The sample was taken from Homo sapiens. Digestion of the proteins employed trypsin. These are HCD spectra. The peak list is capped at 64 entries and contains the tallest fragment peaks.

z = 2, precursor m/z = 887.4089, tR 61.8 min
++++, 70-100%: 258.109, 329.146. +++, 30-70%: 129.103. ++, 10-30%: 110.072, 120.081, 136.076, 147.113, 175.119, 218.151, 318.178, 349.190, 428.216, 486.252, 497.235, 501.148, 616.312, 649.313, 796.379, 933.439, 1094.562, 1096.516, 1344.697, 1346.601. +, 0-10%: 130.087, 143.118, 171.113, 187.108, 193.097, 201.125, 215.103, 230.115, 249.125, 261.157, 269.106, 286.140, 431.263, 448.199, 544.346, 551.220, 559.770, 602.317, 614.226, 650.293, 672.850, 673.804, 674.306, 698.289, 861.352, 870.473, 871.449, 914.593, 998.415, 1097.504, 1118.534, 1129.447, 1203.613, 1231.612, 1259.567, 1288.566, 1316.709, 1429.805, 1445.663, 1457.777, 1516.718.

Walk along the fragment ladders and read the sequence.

For precursor m/z 887.4089 and charge 2+: neutral mass 1772.803 Da.

From the C-terminus, the y series, with water plus one proton (19.018) as its origin:
y1 147.113: +128.095 = K
y2 218.151: +71.038 = A
y3 349.190: +131.039 = M
y4 486.252: +137.062 = H
y5 649.313: +163.061 = Y
y6 796.379: +147.066 = F
y7 933.439: +137.060 = H
y8 1096.516: +163.077 = Y
y9 1259.567: +163.051 = Y
y10 1346.601: +87.034 = S
y11 1445.663: +99.062 = V
y12 1516.718: +71.055 = A
Remainder from the last y ion to MH+: 257.09 = a gap that may be C(+57.02) + P, or E + Q (this step gives no order)

b series, N-terminal end first, starting from the mass of a proton (1.007):
b2 258.109: +257.102 = a gap that may be A + W, or C(+57.02) + P, or E + Q (this step gives no order)
b3 329.146: +71.037 = A
b4 428.216: +99.070 = V
b? 1288.566: +860.350 = a gap of unknown composition

The steps fix <257.102>AVSYYHFYHMAK, where a mass stands for residues that they leave open.

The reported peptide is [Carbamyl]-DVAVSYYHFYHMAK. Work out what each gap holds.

- [Carbamyl]-DV: calculated 257.101, observed 257.102
The whole peptide comes to 1772.798 Da, against 1772.803 measured.

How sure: almost certain, 99%
Annotation: 110.072 imm H | 120.081 imm F | 129.103 y1-H2O | 130.087 y1-NH3 | 136.076 imm Y | 143.118 int(VA-CO) | 147.113 y1 | 171.113 int(VA) | 187.108 int(VS) | 201.125 y2-NH3 | 218.151 y2 | 230.115 a2 | 258.109 b2 | 269.106 int(HM) | 329.146 b3 | 349.190 y3 | 428.216 b4 | 448.199 int(YHF) | 486.252 y4 | 497.235 b5-H2O | 649.313 y5 | 673.804 y10++ | 674.306 y10++ M+1 | 796.379 y6 | 933.439 y7 | 1096.516 y8 | 1259.567 y9 | 1288.566 b10 | 1346.601 y10 | 1445.663 y11 | 1516.718 y12